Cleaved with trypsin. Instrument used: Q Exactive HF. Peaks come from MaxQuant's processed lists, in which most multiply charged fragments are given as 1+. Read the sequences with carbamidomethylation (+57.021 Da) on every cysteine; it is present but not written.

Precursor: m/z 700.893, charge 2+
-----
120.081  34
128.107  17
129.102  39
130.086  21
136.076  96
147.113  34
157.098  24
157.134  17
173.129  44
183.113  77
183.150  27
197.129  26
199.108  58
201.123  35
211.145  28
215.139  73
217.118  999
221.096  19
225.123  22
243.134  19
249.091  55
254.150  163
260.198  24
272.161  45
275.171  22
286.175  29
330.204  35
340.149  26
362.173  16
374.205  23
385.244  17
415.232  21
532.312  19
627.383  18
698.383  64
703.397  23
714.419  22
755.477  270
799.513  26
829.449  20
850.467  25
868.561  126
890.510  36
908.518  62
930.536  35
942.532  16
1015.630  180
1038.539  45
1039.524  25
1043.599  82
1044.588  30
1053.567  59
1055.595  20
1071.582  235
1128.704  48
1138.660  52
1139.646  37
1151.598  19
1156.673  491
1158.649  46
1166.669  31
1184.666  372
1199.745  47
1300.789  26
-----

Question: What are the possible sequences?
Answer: ELDLARPIYLPT
Posterior probability: 0.99

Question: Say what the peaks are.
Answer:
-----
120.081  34 none
128.107  17 none
129.102  39 none
130.086  21 none
136.076  96 imm Y
147.113  34 none
157.098  24 none
157.134  17 none
173.129  44 none
183.113  77 none
183.150  27 int. PI-CO
197.129  26 none
199.108  58 y(2)-H2O
201.123  35 none
211.145  28 int. PI
215.139  73 a(2)
217.118  999 y(2)
221.096  19 none
225.123  22 b(2)-H2O
243.134  19 b(2)
249.091  55 none
254.150  163 none
260.198  24 none
272.161  45 none
275.171  22 none
286.175  29 none
330.204  35 y(3)
340.149  26 b(3)-H2O
362.173  16 none
374.205  23 int. PIY
385.244  17 none
415.232  21 none
532.312  19 none
627.383  18 none
698.383  64 b(6)
703.397  23 y(6)
714.419  22 none
755.477  270 none
799.513  26 none
829.449  20 none
850.467  25 none
868.561  126 none
890.510  36 b(8)-H2O
908.518  62 b(8)
930.536  35 y(8)
942.532  16 none
1015.630  180 none
1038.539  45 none
1039.524  25 none
1043.599  82 none
1044.588  30 none
1053.567  59 b(9)-H2O
1055.595  20 none
1071.582  235 b(9)
1128.704  48 none
1138.660  52 none
1139.646  37 none
1151.598  19 none
1156.673  491 a(10)
1158.649  46 y(10)
1166.669  31 none
1184.666  372 b(10)
1199.745  47 none
1300.789  26 none
-----